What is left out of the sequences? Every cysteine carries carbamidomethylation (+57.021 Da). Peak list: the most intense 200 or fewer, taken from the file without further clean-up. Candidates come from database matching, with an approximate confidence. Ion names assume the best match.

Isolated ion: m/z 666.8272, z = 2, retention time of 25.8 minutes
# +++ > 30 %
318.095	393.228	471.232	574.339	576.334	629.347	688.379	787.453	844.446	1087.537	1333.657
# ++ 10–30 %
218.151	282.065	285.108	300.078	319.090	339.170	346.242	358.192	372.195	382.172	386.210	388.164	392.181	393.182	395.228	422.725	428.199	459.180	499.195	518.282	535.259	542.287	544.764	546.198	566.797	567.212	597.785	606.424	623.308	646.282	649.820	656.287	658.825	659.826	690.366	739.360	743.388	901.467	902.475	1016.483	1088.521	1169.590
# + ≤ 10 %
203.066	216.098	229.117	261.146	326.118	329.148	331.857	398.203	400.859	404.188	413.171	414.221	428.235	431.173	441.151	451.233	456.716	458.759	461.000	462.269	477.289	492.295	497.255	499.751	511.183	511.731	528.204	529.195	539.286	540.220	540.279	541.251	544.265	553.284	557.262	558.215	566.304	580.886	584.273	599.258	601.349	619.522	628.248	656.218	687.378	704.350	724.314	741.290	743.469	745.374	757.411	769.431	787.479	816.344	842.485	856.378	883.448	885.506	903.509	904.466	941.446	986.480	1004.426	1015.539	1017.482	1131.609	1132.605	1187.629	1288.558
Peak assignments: 218.151 y2 +AK, 346.242 y3 +K, 477.289 y4 +M, 574.339 y5 +P, 688.379 y6 +N, 787.453 y7 +V, 902.475 y8 +D, 623.308 y11²⁺ +DDL, 203.066 b2 +SD, 318.095 b3 +D, 431.173 b4 +L, 546.198 b5 +D, 856.378 b8 +VNP, 300.078 b3-H2O, 413.171 b4-H2O, 741.290 b7-H2O, 329.148 internal-DVN, 428.235 internal-PMKA
First choice: SDDLDVNPMKAK
Match probability: 99%
Lower-ranked matches: -
PTMs: none | Formula: C55H93N15O21S | Theoretical neutral mass: 1331.6391 Da | Precursor mass error: +0.5 ppm | Backbone bonds with an ion: 10 of 11 | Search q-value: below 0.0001 | Organism: Caulobacter vibrioides | Order not fixed by the main ion series: A11-K12

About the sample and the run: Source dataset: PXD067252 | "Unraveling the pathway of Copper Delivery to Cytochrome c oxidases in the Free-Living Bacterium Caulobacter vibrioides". organism=Caulobacter vibrioides NA1000. The sample: strain: NA1000; material: whole cells. The proteins had been digested by trypsin. The measurements were made on timsTOF Pro.